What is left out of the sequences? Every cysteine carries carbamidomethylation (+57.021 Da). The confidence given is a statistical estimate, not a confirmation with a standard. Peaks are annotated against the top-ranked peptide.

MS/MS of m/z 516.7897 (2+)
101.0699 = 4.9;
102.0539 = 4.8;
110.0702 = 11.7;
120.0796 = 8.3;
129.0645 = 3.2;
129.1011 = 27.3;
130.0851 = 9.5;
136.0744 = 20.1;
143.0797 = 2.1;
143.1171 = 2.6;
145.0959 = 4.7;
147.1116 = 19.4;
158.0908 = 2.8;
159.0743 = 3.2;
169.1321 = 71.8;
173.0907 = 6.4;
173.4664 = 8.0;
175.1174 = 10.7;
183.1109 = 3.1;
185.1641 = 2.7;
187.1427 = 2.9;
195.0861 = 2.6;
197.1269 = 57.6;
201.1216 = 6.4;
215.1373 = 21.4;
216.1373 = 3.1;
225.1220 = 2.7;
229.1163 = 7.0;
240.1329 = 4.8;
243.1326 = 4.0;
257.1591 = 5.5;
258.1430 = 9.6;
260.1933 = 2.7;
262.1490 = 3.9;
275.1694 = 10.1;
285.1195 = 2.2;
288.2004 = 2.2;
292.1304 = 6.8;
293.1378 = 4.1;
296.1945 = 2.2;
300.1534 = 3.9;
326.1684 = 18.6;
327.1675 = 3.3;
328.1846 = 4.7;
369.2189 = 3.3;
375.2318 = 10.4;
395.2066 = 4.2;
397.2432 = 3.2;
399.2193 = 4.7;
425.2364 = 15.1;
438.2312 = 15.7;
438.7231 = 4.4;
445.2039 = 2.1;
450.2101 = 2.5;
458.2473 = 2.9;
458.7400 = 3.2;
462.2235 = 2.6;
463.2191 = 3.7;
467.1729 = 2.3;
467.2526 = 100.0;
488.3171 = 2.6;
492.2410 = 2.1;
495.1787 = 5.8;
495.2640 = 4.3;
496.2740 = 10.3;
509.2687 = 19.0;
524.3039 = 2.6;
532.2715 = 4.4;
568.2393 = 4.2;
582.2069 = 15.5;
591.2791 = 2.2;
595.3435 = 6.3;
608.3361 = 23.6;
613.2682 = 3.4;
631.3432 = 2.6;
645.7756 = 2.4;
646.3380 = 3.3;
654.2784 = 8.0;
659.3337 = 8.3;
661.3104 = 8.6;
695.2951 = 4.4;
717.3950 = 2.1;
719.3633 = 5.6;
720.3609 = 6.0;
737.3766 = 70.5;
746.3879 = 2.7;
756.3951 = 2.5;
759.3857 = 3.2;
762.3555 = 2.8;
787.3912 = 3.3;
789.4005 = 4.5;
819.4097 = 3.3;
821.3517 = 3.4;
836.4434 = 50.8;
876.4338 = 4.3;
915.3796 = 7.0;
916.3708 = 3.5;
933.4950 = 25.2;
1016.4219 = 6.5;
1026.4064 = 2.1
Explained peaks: 147.1116 y1 +K; 275.1694 y2 +Q; 438.2312 y3 +Y; 509.2687 y4 +A; 608.3361 y5 +V; 737.3766 y6 +E; 836.4434 y7 +V; 933.4950 y8 +P; 467.2526 y8++; 197.1269 b2 +VP; 296.1945 b3 +V; 425.2364 b4 +E; 524.3039 b5 +V; 595.3435 b6 +A; 129.1011 y1-H2O; 130.0851 y1-NH3; 257.1591 y2-H2O; 258.1430 y2-NH3; 492.2410 y4-NH3; 719.3633 y6-H2O; 458.2473 y8-H2O++; 458.7400 y8-NH3++; 169.1321 a2; 397.2432 a4; 201.1216 internal VE-CO; 229.1163 internal VE; 300.1534 internal EVA; 326.1684 internal PVE; 328.1846 internal VEV; 399.2193 internal VEVA; 496.2740 internal PVEVA; 659.3337 internal PVEVAY; 101.0699 imm Q; 102.0539 imm E; 136.0744 imm Y
Candidate sequences:
1. VPVEVAYQK, 99%
Elemental formula: C48H77N11O14; Calculated monoisotopic mass: 1031.5651 Da; Mass error: -0.3 ppm; Bonds covered: 8 of 8; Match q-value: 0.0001

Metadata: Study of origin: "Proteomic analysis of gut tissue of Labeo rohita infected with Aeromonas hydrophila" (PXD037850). This sample is of Labeo rohita origin. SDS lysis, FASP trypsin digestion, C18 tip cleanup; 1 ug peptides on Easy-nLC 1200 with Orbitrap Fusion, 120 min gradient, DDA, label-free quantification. Conditions of this sample: material: intestine tissue; treatment: vehicle (PBS injection); time: 48 hours post infection. Digested with trypsin. The measurements used Orbitrap Fusion as the mass spectrometer and HCD for fragmentation.